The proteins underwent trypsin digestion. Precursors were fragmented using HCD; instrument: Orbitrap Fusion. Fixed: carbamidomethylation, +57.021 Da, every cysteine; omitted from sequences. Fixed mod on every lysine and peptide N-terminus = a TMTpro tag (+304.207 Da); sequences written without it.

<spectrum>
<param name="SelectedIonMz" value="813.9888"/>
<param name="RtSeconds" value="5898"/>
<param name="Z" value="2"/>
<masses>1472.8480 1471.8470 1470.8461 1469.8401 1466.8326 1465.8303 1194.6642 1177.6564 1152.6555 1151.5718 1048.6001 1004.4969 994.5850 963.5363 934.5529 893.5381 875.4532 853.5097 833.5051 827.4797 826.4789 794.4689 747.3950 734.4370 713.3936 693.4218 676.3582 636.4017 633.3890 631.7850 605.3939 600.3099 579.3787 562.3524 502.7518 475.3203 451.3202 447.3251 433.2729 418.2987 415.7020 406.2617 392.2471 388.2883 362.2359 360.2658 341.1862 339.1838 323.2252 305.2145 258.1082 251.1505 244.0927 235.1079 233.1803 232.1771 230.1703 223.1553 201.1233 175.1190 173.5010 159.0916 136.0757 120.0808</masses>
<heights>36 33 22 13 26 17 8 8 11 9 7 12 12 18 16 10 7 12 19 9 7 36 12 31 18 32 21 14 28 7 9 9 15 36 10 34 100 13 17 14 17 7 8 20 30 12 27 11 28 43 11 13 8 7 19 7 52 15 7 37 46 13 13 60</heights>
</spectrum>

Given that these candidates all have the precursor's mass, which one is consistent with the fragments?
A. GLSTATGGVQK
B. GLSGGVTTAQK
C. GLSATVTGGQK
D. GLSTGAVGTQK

GLSATVTGGQK, option C.

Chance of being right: 99%
Matched peaks:
  451.3202 y1
  305.2145 intact tag
  562.3524 b3
  794.4689 y5
  475.3203 b2
  693.4218 y4
  734.4370 b5
  362.2359 b1
  633.3890 b4
  833.5051 b6
  934.5529 b7
  579.3787 y2
  636.4017 y3
  447.3251 a2
  994.5850 y7
  1152.6555 y9
  893.5381 y6
  605.3939 a4
  1048.6001 b9